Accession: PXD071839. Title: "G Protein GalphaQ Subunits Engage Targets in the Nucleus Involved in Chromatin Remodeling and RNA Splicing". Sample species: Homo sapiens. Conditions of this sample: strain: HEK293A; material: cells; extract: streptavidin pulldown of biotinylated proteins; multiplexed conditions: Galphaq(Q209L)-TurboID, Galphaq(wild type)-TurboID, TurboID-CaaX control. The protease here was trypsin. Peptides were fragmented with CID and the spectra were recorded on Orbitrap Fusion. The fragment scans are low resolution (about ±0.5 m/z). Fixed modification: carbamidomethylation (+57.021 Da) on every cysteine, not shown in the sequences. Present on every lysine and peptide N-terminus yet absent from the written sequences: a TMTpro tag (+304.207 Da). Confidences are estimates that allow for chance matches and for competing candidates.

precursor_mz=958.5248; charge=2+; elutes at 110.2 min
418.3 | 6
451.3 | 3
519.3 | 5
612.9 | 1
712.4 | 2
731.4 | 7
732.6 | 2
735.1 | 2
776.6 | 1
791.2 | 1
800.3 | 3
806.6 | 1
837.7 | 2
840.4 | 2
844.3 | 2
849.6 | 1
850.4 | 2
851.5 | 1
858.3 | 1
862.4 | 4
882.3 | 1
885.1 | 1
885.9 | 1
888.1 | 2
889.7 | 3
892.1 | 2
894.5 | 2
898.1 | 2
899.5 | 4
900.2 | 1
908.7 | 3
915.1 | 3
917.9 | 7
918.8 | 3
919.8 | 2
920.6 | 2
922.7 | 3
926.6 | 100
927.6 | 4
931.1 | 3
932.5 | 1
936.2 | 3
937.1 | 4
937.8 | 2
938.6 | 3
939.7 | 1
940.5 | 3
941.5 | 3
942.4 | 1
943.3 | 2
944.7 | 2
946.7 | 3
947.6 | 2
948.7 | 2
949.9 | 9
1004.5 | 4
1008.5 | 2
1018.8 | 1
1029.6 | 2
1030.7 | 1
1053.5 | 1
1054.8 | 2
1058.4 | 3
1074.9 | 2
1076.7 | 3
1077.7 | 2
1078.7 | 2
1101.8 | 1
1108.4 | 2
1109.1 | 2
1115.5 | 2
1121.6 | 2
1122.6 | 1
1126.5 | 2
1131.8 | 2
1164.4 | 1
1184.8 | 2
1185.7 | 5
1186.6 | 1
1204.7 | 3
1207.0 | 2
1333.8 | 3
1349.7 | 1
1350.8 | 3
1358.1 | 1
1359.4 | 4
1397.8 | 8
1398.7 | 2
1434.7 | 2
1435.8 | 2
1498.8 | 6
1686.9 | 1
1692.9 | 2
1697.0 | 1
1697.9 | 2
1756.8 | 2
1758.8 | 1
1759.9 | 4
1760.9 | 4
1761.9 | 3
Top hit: ITPDMTLQNM[Oxidation]K
ID confidence: 99%
Intensity explained: 16% | Cleavages seen: 7 of 10 | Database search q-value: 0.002 | Protein match: E3 SUMO-protein ligase RanBP2 (RANBP2, P49792) | Location: 2386-2396 | Protein's organism: Homo sapiens | Precursor neutral mass: 1915.035 Da
Fragment matches: b1 = 418.3; y1 = 451.3; b2 = 519.3; b4 = 731.4; b4 iso1 = 732.6; b5 = 862.4; b7 = 1076.7; b7 iso1 = 1077.7; y7 = 1185.7; b8 = 1204.7; y9 = 1397.8; y9 iso1 = 1398.7; y10 = 1498.8